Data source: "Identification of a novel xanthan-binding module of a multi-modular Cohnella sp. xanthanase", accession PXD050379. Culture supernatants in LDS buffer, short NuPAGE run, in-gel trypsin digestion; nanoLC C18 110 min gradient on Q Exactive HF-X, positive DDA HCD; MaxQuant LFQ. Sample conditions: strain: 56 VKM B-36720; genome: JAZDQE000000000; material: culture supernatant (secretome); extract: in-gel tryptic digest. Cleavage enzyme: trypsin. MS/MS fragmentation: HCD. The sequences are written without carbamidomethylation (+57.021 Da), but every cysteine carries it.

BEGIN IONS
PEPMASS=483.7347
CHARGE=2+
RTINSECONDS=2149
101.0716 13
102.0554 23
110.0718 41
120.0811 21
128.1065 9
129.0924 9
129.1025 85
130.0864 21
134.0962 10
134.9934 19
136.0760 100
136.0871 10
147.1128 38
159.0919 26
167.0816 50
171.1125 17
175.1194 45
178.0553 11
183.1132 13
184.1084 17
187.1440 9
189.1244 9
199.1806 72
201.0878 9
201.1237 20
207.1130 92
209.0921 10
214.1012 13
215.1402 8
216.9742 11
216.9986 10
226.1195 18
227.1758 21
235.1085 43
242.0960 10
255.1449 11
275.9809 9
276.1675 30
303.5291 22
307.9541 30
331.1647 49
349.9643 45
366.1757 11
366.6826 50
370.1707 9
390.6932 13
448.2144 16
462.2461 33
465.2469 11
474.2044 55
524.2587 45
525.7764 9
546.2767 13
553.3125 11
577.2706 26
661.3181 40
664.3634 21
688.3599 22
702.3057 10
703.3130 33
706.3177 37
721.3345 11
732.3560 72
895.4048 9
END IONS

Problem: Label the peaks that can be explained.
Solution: 524.2587 is y3, 661.3181 is y4, 331.1647 is y4^2, 732.3560 is y5, 366.6826 is y5^2, 895.4048 is y6, 448.2144 is y6^2, 235.1085 is b2, 207.1130 is a2, 110.0718 is imm H, 136.0760 is imm Y, 159.0919 is imm W

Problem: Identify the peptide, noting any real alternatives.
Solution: AYAHYRW
How sure: high, 85%
Not ruled out: none

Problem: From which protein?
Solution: Small ribosomal subunit protein uS7 (rpsG, A0ABT6T9Q2, Cohnella hashimotonis), residues 150 to 156.

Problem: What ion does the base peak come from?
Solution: m/z 136.0760 is imm Y: the immonium ion of tyrosine.